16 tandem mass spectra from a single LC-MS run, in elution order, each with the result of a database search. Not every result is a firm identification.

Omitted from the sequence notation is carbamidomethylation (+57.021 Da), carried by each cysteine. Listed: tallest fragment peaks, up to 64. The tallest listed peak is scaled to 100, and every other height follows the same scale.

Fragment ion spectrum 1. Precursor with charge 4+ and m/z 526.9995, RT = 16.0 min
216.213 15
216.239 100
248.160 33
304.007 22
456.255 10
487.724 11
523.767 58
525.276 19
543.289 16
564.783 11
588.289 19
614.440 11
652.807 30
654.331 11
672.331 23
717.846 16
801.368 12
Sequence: ERVASEEEEPRQSSQDTK
Match probability: 90%
Error: +1.0 ppm
Peak annotations:
248.160,y2
523.767,y9 2+
588.289,y10 2+
652.807,y11 2+
456.255,b4
543.289,b5
672.331,b6
801.368,b7
525.276,b5-H2O
654.331,b6-H2O

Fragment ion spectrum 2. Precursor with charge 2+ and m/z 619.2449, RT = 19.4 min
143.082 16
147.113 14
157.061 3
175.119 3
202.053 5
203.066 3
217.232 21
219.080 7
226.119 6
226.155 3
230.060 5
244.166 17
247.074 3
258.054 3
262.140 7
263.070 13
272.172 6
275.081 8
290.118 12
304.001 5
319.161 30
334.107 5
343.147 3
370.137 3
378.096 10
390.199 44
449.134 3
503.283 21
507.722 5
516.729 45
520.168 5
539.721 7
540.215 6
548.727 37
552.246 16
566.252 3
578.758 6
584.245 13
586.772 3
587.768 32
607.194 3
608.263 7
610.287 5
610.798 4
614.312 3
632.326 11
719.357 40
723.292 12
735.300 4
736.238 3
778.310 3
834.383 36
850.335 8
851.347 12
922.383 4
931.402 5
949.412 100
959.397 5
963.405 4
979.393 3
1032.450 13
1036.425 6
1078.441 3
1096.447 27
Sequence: CNIDCSEDPK
Match probability: 90%
Error: +0.1 ppm
Peak annotations:
147.113,y1
244.166,y2
735.300,y6
850.335,y7
963.405,y8
275.081,b2
226.155,y2-H2O
258.054,b2-NH3
Probable co-eluting peptide: AAM[Oxidation]DDSEIAGDK (2+), giving b2 143.082, y2 262.140, b3 290.118, y3 319.161, y4 390.199, y5 503.283, b5 520.168, y6 632.326, y7 719.357, y8 834.383, y9 949.412, y10 1096.447

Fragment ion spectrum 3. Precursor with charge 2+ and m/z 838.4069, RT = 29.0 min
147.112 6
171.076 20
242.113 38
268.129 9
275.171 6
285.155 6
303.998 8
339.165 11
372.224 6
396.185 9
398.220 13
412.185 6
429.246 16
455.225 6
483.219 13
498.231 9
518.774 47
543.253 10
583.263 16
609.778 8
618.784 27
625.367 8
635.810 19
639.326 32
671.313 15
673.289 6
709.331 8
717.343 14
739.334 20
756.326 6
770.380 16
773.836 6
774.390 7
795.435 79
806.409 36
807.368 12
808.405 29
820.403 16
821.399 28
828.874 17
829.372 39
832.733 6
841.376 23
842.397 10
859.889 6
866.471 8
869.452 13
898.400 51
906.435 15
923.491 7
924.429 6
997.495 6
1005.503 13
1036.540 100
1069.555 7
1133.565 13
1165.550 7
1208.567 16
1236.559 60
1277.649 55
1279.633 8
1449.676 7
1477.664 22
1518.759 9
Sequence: LEYHQVVQQM[Oxidation]EQK
Match probability: 90%
Error: -2.6 ppm
Peak annotations:
147.112,y1
275.171,y2
807.368,y6
906.435,y7
1005.503,y8
1133.565,y9
635.810,y10 2+
717.343,y11 2+
543.253,b4
671.313,b5
770.380,b6
869.452,b7
997.495,b8
1069.555,y9-CH4SO
806.409,parent-CH4SO 2+

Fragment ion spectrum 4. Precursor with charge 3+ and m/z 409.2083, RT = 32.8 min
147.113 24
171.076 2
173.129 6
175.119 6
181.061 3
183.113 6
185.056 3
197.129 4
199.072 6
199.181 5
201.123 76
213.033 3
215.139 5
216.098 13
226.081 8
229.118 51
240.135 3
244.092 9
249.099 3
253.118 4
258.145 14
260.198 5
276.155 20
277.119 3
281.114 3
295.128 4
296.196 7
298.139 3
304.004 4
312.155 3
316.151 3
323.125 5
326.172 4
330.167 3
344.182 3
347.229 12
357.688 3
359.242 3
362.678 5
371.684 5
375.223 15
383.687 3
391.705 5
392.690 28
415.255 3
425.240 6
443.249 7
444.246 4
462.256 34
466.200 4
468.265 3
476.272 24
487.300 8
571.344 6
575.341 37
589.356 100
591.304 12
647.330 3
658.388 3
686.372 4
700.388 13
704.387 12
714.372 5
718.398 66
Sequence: VHDNICGALAR
Match probability: 90%
Error: -0.2 ppm
Peak annotations:
175.119,y1
359.242,y3
487.300,y5
647.330,y6
466.200,b4

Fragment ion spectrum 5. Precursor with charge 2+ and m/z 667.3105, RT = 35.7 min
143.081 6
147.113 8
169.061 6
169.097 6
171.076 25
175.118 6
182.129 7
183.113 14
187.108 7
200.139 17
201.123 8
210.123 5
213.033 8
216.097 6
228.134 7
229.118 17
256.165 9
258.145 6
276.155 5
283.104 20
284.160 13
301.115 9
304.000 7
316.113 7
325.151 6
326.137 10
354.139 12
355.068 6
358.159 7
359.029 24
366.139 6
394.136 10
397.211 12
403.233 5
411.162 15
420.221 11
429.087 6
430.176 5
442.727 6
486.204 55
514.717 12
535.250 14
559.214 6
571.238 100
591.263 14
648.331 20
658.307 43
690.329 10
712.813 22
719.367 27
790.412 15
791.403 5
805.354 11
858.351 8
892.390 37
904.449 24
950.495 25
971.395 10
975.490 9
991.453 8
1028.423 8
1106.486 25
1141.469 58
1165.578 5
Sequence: QVDVSDVADEEK
Match probability: 99%
Error: +1.5 ppm
Peak annotations:
147.113,y1
276.155,y2
591.263,y5
690.329,y6
805.354,y7
892.390,y8
991.453,y9
1106.486,y10
228.134,b2
258.145,y2-H2O
210.123,b2-H2O
325.151,b3-H2O
326.137,b3-NH3
200.139,a2
658.307,parent-H2O 2+
316.113,internal ADE

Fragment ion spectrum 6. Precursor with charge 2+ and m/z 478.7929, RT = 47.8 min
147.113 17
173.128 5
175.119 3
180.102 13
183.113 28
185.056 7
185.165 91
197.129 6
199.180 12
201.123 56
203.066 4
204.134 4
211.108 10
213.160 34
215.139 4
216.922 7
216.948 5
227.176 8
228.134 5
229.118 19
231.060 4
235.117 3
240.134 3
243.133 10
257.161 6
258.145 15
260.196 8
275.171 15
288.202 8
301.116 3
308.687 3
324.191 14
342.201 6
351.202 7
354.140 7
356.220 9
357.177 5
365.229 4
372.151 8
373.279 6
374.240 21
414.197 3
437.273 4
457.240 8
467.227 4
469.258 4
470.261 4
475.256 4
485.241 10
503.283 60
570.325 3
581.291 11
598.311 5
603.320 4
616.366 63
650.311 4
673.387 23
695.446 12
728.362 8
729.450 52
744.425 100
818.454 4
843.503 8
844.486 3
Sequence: LVAGGADIIK
Match probability: 99%
Error: +1.1 ppm
Peak annotations:
147.113,y1
260.196,y2
373.279,y3
616.366,y6
308.687,y6 2+
673.387,y7
744.425,y8
213.160,b2
185.165,a2
228.134,internal VAG
301.116,internal GGAD
342.201,internal DII
357.177,internal GADI

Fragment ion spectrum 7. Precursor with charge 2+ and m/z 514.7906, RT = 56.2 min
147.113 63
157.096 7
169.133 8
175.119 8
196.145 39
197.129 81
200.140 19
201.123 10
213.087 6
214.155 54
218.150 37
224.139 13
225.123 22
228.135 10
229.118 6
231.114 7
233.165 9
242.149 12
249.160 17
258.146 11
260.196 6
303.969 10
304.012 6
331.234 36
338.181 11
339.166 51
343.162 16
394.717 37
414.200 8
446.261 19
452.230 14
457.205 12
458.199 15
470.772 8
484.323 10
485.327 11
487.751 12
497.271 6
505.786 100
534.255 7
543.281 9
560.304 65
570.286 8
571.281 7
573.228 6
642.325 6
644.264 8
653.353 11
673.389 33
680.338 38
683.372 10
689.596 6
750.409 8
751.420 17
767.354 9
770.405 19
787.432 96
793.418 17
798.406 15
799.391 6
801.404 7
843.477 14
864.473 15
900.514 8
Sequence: QINLNDLAK
Match probability: 99%
Error: +0.4 ppm
Peak annotations:
147.113,y1
218.150,y2
331.234,y3
446.261,y4
560.304,y5
673.389,y6
787.432,y7
900.514,y8
242.149,b2
200.140,y2-H2O
201.123,y2-NH3
543.281,y5-NH3
770.405,y7-NH3
224.139,b2-H2O
225.123,b2-NH3
338.181,b3-H2O
339.166,b3-NH3
680.338,b6-H2O
793.418,b7-H2O
214.155,a2
505.786,parent-H2O 2+
228.135,internal IN
229.118,internal DL
343.162,internal LND
414.200,internal NDLA
457.205,internal NLND

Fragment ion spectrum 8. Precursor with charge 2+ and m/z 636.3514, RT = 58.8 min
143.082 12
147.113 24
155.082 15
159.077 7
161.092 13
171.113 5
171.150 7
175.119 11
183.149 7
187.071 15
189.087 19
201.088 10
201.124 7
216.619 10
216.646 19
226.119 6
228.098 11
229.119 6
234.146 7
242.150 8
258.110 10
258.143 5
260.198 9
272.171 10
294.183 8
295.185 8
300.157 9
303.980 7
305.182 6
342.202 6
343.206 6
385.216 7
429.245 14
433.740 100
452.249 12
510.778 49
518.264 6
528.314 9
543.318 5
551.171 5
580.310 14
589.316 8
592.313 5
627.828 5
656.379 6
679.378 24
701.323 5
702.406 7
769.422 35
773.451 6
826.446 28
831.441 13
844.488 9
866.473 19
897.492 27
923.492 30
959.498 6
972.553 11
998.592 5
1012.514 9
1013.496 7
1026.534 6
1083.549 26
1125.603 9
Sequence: DAIQAVREELK
Match probability: 99%
Error: +0.1 ppm
Peak annotations:
147.113,y1
260.198,y2
773.451,y6
844.488,y7
972.553,y8
543.318,y9 2+
187.071,b2
300.157,b3
1012.514,b9
1125.603,b10
656.379,y5-H2O
580.310,b6-H2O
159.077,a2
627.828,parent-NH3 2+
Probable co-eluting peptide: STGEAFVQFASK (2+), giving b2 189.087, y2 234.146, y3 305.182, y4 452.249, y6 679.378, y7 826.446, y9 1026.534, y10 1083.549

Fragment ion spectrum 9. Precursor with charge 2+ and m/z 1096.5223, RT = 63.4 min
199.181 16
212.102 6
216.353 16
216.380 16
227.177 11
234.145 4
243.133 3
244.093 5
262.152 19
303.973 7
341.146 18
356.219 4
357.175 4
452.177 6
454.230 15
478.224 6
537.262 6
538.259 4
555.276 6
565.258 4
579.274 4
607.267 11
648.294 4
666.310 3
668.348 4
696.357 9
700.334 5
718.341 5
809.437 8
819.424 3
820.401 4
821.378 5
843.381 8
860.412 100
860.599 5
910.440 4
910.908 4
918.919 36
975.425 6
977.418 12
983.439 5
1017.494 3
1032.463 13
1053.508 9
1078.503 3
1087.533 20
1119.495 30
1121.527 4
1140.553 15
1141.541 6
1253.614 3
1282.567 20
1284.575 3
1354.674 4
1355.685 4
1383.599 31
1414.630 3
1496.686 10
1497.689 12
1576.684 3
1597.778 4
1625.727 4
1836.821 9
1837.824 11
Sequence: IIEPNELTYSGDPGVETDSR
Match probability: 99%
Error: +0.9 ppm
Peak annotations:
262.152,y2
478.224,y4
607.267,y5
860.412,y8
975.425,y9
1032.463,y10
1119.495,y11
1282.567,y12
1383.599,y13
1496.686,y14
1625.727,y15
1836.821,y17
918.919,y17 2+
983.439,y18 2+
227.177,b2
356.219,b3
696.357,b6
809.437,b7
843.381,y8-NH3
199.181,a2
1087.533,parent-H2O 2+
212.102,internal PN
243.133,internal IE
244.093,internal NE
341.146,internal EPN
357.175,internal NEL
454.230,internal IEPN
555.276,internal PNELT
718.341,internal PNELTY
1497.689,y14 isotope
1837.824,y17 isotope

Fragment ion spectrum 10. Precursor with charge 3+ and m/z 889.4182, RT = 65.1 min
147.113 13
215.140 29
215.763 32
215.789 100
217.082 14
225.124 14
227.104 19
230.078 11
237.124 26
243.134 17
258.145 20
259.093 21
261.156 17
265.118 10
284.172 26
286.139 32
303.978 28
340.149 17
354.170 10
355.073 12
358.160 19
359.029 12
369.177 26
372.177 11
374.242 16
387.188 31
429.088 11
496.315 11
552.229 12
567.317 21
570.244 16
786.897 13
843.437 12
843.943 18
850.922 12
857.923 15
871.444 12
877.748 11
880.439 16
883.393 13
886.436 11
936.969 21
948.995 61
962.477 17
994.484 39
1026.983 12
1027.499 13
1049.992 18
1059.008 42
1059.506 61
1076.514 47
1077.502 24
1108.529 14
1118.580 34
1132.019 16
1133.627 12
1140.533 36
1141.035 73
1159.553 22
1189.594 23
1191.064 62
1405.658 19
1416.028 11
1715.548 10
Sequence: DGITYEDTAQSYGHDTIGM[Oxidation]VVIHK
Match probability: 90%
Error: -0.1 ppm
Peak annotations:
147.113,y1
284.172,y2
786.897,y14 2+
850.922,y15 2+
886.436,y16 2+
936.969,y17 2+
994.484,y18 2+
1059.008,y19 2+
1140.533,y20 2+
1191.064,y21 2+
286.139,b3
387.188,b4
962.477,y18-CH4SO 2+
1049.992,y19-H2O 2+
1108.529,y20-CH4SO 2+
1132.019,y20-NH3 2+
369.177,b4-H2O
258.145,a3
1059.506,y19 2+ isotope
1141.035,y20 2+ isotope

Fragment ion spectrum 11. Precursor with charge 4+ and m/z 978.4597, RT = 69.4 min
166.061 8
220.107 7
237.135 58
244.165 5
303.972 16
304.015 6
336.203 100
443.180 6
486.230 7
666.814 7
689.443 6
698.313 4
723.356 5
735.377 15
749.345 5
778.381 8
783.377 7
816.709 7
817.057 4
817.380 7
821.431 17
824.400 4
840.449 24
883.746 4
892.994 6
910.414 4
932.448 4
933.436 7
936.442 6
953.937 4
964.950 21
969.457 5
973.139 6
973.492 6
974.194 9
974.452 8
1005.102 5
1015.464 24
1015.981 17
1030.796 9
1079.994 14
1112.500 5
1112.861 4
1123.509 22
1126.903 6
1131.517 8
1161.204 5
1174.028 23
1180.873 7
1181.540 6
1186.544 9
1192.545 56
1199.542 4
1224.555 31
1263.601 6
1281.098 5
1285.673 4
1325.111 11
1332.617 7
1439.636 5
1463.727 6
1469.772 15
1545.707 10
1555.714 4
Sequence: VHVPSGPFPDTESLTTSETGNSDISRHESLGSPMGER
Match probability: 90%
Error: +0.6 ppm
Peak annotations:
933.436,y9
1199.542,y11
778.381,y14 2+
936.442,y17 2+
964.950,y18 2+
1015.464,y19 2+
1079.994,y20 2+
1123.509,y21 2+
749.345,y21 3+
1174.028,y22 2+
1224.555,y23 2+
816.709,y23 3+
1281.098,y24 2+
1439.636,y27 2+
1545.707,y29 2+
1030.796,y29 3+
1192.545,y34 3+
237.135,b2
336.203,b3
821.431,b8
1263.601,b12
1463.727,b14
1181.540,y11-H2O
1332.617,b13-H2O
666.814,b13-H2O 2+
723.356,b14-H2O 2+
824.400,b16-H2O 2+
932.448,b18-H2O 2+
1112.500,b22-NH3 2+
974.194,parent-NH3 4+
443.180,internal PDTE
974.452,parent-NH3 4+ isotope

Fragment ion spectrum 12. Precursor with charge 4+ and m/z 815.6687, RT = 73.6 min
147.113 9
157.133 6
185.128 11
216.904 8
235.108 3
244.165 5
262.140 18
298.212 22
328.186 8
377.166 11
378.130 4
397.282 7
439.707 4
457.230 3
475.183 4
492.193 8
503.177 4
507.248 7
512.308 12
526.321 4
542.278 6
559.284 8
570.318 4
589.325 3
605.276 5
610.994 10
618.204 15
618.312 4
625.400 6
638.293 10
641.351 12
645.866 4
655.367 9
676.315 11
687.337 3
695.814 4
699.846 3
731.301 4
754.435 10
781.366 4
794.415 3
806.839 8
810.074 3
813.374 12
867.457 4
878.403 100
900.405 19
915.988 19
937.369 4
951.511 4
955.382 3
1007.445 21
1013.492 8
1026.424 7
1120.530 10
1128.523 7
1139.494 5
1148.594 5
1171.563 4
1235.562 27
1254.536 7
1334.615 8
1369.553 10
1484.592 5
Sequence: GTLQEVAVSSGEAEAPGADAGAAEAPREPLALPK
Match probability: 60%
Peak annotations:
147.113,y1
244.165,y2
867.457,y18 2+
915.988,y19 2+
610.994,y19 3+
951.511,y20 2+
Probable co-eluting peptide: AILVDLEPGTM[Oxidation]DSVR (2+), giving b2 185.128, b3 298.212, b4 397.282, b5 512.308, b7 754.435, y8 878.403, y9 1007.445, y10 1120.530, y11 1235.562, y12 1334.615

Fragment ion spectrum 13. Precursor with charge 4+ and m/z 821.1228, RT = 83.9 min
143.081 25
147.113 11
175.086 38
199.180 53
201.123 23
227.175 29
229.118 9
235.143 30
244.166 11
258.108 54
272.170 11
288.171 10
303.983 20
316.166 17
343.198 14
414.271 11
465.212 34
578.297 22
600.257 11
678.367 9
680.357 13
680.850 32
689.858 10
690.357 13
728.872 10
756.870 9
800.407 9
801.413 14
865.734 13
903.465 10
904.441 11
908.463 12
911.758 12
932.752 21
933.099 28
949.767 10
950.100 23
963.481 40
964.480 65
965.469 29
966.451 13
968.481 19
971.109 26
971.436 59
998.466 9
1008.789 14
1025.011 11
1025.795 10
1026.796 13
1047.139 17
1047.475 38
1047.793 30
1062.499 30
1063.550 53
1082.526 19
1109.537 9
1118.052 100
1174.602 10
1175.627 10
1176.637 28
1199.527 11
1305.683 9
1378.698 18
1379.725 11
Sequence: AADLDSDQTATREEFTAFLHPEEFEHM[Oxidation]K
Match probability: 60%
Peak annotations:
147.113,y1
1199.527,y9
600.257,y9 2+
932.752,y23 3+
971.109,y24 3+
1008.789,y25 3+
1047.139,y26 3+
143.081,b2
258.108,b3
971.436,y24 3+ isotope
1047.475,y26 3+ isotope

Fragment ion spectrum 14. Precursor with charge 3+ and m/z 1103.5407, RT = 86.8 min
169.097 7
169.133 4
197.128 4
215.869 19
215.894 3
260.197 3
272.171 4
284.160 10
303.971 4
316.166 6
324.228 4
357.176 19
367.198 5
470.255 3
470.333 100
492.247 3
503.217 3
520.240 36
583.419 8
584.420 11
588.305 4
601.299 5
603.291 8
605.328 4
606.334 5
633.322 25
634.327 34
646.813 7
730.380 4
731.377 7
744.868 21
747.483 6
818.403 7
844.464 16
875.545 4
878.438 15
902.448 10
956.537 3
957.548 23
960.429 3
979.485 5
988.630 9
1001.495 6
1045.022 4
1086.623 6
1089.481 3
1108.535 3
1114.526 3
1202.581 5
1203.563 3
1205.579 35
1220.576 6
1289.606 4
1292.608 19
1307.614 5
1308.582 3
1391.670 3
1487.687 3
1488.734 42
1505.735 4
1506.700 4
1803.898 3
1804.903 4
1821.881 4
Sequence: IFSPTNSGSESISPTPAFPVSPETPYGTTSPR
Match probability: 90%
Error: +3.6 ppm
Peak annotations:
272.171,y2
878.438,y8
979.485,y9
1108.535,y10
1205.579,y11
603.291,y11 2+
1292.608,y12
646.813,y12 2+
1391.670,y13
1488.734,y14
744.868,y14 2+
818.403,y15 2+
1803.898,y17
902.448,y17 2+
1001.495,y19 2+
1045.022,y20 2+
1220.576,b12
1307.614,b13
1505.735,b15
601.299,y6-NH3
1089.481,b11-H2O
1202.581,b12-H2O
1203.563,b12-NH3
1289.606,b13-H2O
1487.687,b15-H2O
284.160,internal PVS
316.166,internal PAF
367.198,internal PTPA
520.240,internal PYGTT
1804.903,y17 isotope

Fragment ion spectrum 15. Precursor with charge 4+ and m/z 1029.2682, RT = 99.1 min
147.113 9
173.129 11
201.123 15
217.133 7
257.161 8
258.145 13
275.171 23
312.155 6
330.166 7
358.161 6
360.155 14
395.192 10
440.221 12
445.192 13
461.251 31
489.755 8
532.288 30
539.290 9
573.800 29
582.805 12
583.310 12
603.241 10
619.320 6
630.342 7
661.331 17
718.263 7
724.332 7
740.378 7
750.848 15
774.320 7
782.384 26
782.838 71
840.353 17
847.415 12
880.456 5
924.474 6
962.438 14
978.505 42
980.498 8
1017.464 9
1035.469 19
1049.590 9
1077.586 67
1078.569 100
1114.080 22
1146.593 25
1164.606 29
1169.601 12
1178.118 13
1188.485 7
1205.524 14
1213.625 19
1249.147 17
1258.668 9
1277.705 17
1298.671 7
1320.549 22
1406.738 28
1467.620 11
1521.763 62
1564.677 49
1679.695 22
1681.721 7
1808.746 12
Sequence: GLLSDSM[Oxidation]TDVPVDTAVAAQAPAVEGLTETEAEELRAELAK
Match probability: 90%
Error: +3.1 ppm
Peak annotations:
147.113,y1
1258.668,y11
880.456,y16 2+
1078.569,y20 2+
1114.080,y21 2+
1178.118,y22 2+
1213.625,y23 2+
1249.147,y24 2+
1298.671,y25 2+
1035.469,b10
201.123,y2-NH3
1169.601,y22-NH3 2+
1017.464,b10-H2O
312.155,internal DVP
583.310,internal PVDTAV
Probable co-eluting peptide: SFIRDYPVVSIEDPFDQDDWEAWQK (3+), giving y2 275.171, y3 461.251, y4 532.288, b5 619.320, y5 661.331, b6 782.384, y6 847.415, y7 962.438, b8 978.505, b10 1164.606, y9 1205.524, y10 1320.549, b12 1406.738, y11 1467.620, b13 1521.763, y12 1564.677, y13 1679.695, y14 1808.746

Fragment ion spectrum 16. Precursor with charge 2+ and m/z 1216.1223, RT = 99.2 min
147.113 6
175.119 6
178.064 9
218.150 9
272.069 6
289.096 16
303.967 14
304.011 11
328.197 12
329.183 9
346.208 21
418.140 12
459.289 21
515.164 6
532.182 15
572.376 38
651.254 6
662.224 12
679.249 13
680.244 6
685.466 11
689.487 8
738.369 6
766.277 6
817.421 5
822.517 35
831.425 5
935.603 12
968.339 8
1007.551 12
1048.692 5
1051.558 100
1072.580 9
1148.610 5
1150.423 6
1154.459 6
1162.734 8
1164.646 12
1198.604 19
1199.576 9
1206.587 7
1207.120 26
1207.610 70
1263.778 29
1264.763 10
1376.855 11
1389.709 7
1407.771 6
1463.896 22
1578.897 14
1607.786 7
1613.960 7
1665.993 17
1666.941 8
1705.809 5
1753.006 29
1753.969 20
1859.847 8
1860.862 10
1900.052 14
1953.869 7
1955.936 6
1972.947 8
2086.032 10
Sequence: CQENFSSDSITNLLHILIQAK
Match probability: 99%
Error: +3.6 ppm
Peak annotations:
147.113,y1
218.150,y2
346.208,y3
459.289,y4
572.376,y5
685.466,y6
822.517,y7
935.603,y8
1048.692,y9
1162.734,y10
1263.778,y11
1376.855,y12
1463.896,y13
1753.006,y16
1900.052,y17
1007.551,y18 2+
289.096,b2
418.140,b3
532.182,b4
679.249,b5
766.277,b6
968.339,b8
1859.847,b16
1972.947,b17
2086.032,b18
328.197,y3-H2O
329.183,y3-NH3
272.069,b2-NH3
662.224,b5-NH3
1955.936,b17-NH3
651.254,a5
1207.120,parent-H2O 2+
1207.610,parent-NH3 2+
1860.862,b16 isotope

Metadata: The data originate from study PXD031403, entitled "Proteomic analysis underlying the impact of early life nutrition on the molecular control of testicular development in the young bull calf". organism=Bos taurus. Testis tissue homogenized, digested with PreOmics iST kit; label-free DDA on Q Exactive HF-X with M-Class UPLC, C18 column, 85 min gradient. Sample conditions: material: testes parenchyma. Digestion: trypsin. These are HCD spectra.